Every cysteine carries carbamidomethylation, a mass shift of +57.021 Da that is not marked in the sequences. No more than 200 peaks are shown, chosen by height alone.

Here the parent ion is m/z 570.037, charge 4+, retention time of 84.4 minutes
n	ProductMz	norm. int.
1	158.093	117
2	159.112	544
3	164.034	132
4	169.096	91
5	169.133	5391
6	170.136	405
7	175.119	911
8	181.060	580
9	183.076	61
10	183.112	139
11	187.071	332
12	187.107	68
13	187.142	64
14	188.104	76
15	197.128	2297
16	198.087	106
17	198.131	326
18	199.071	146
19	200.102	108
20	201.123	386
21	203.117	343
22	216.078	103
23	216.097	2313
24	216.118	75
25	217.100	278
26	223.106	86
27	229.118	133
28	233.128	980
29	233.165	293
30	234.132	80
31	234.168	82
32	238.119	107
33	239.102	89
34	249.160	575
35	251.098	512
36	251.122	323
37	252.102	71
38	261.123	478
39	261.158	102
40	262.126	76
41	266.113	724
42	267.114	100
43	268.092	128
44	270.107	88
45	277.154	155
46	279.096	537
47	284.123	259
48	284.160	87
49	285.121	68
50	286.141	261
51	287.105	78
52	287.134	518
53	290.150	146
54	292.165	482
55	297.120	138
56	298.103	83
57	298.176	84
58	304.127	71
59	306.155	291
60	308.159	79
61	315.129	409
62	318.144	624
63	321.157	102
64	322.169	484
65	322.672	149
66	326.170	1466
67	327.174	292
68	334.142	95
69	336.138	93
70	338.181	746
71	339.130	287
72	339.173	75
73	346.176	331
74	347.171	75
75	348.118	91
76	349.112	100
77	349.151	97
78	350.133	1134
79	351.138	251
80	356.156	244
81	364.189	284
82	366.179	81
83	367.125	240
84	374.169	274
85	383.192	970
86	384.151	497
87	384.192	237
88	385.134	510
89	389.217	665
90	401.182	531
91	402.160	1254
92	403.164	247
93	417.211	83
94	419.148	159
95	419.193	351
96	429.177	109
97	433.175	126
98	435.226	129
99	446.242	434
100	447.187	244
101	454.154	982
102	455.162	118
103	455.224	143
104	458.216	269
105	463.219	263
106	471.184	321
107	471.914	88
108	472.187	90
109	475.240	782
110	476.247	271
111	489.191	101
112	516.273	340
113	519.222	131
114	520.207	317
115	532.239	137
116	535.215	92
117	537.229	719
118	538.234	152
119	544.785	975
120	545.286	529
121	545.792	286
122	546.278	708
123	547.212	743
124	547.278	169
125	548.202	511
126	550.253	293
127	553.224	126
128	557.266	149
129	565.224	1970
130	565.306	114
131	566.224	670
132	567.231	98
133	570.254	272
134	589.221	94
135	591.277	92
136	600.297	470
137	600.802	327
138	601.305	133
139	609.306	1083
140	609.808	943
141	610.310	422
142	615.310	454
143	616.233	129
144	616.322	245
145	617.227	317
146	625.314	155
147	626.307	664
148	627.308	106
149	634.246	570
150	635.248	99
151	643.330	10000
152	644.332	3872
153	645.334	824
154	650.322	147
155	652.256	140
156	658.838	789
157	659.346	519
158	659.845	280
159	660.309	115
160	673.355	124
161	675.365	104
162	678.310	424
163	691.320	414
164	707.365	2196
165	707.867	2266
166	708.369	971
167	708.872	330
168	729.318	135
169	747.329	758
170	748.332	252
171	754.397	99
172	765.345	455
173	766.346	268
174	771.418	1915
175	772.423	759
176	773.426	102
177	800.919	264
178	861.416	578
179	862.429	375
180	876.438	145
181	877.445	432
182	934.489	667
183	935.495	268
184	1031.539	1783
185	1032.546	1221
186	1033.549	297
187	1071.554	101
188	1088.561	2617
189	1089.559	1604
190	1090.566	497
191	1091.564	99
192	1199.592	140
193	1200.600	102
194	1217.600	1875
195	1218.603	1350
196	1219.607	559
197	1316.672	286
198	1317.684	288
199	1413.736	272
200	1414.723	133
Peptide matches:
#1 SQADYISVPVEGPYKPAHYR	99%
Modified residues: none
Monoisotopic mass: 2276.1226 Da
Share of listed intensity explained: 84%
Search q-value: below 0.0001
Peak labels: 643.330: y5, 169.133: internal-VP-CO, 644.332: y5+i, 1088.561: y9, 216.097: b2, 197.128: internal-VP, 707.867: y12^2+i, 707.365: y12^2, 565.224: b5, 771.418: y6, 1217.600: y10, 1031.539: y8, 1089.559: y9+i, 326.170: internal-PVE, 1218.603: y10+i, 402.160: b4, 1032.546: y8+i, 350.133: internal-ADY, 609.306: y10^2, 233.128: internal-PY-CO, 544.785: y9^2, 708.369: y12^2+2i, 383.192: internal-PVEG, 609.808: y10^2+i, 175.119: y1, 645.334: y5+2i, 658.838: y11^2, 475.240: y3, 772.423: y6+i, 747.329: b7-H2O, 338.181: y2, 547.212: b5-H2O, 266.113: internal-EGP-H2O, 537.229: a5, 546.278: y4, 566.224: b5+i, 934.489: y7, 389.217: internal-PYK, 626.307: y5-NH3, 318.144: internal-GPY, 249.160: internal-YI-CO, 1219.607: y10+2i, 159.112: internal-SV-CO, 279.096: internal-DY, 545.286: y9^2+i, 287.134: b3, 548.202: b5-NH3, 385.134: b4-NH3, 384.151: b4-H2O, 1090.566: y9+2i, 322.169: y5^2, 292.165: internal-YK, 261.123: internal-PY, 600.297: y10-H2O^2, 765.345: b7, 446.242: internal-GPYK, 678.310: b6, 610.310: y10^2+2i, 315.129: internal-QAD, 170.136: internal-VP-CO+i, 201.123: internal-IS, 516.273: y8^2, 187.071: internal-AD, 346.176: internal-YIS-H2O, 708.872: y12^2+3i, 600.802: y10-H2O^2+i, 198.131: internal-VP+i, 1033.549: y8+2i, 327.174: internal-PVE+i, 306.155: internal-PAH, 1317.684: y11+i, 545.792: y9^2+2i, 1316.672: y11, 364.189: internal-YIS, 217.100: b2+i, 374.169: a4, 1413.736: y12, 476.247: y3+i, 458.216: y3-NH3, 766.346: b7+i, 935.495: y7+i, 463.219: internal-ADYI, 286.141: internal-VEG, 284.123: internal-EGP, 748.332: b7-H2O+i, 351.138: internal-ADY+i, 403.164: b4+i, 447.187: internal-EGPY, 384.192: internal-PVEG+i, 547.278: y4+i, 277.154: internal-YI, 538.234: a5+i, 322.672: y5^2+i, 650.322: y11-NH3^2, 199.071: b2-NH3, 1199.592: y10-H2O, 183.112: internal-IS-H2O, 229.118: internal-VE, 601.305: y10-H2O^2+2i, 158.093: y1-NH3, 200.102: internal-QA, 198.087: b2-H2O, 627.308: y5-NH3+i, 773.426: y6+2i, 1200.600: y10-H2O+i, 321.157: y2-NH3, 267.114: internal-EGP-H2O+i, 754.397: y6-NH3, 1091.564: y9+3i, 567.231: b5+2i, 169.096: internal-PA, 471.914: y12^3, 270.107: b3-NH3, 284.160: internal-SVP, 234.132: internal-PY-CO+i, 308.159: internal-PVE-H2O, 262.126: internal-PY+i, 188.104: a2, 187.107: internal-SV

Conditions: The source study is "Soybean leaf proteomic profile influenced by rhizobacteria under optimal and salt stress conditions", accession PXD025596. Sample species: Glycine max. The digestion used trypsin. Mass spectrometer: Q Exactive HF.